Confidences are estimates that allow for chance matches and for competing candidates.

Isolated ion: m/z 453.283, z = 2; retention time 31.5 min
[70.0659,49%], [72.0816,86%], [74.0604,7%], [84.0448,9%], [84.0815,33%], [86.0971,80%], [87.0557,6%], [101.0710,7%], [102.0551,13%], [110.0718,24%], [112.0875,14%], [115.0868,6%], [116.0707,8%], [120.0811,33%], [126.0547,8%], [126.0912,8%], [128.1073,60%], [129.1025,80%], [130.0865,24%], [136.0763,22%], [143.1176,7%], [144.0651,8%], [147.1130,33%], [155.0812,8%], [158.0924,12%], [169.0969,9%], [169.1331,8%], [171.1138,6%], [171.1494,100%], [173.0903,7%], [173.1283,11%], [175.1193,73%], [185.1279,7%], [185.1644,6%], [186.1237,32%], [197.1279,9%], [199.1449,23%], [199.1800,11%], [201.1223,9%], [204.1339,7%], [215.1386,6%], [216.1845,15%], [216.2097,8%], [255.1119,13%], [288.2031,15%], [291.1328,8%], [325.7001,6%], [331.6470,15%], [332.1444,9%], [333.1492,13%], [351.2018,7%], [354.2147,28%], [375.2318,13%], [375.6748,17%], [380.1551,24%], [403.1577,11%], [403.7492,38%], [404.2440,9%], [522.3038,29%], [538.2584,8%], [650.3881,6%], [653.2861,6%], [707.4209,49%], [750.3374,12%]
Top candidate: VVGKFSIR (99%)
Modifications: none
Theoretical neutral mass: 904.5494 Da
Explained intensity: 51%
Source protein: Cytosolic non-specific dipeptidase (Cndp2, Q9D1A2)
Taxon: Mus musculus
Residues whose order the peaks leave open: none
What each peak is: 175.1193 is y1; 288.2031 is y2; 375.2318 is y3; 522.3038 is y4; 325.7001 is y5++; 707.4209 is y6; 354.2147 is y6++; 403.7492 is y7++; 199.1449 is b2; 158.0924 is y1-NH3; 171.1494 is a2; 173.1283 is internal SI-CO; 186.1237 is internal GK; 201.1223 is internal SI; 72.0816 is Imm-V; 84.0815 is Imm-K-NH3; 86.0971 is Imm-L/I; 112.0875 is Imm-R-NH3; 120.0811 is Imm-F

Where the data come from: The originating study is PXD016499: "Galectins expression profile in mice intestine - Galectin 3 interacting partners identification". Organism of origin: Mus musculus. The sample: strain: C57BL/6; material: jejunum enterocytes. Digestion of the proteins employed trypsin. Fragmentation by HCD.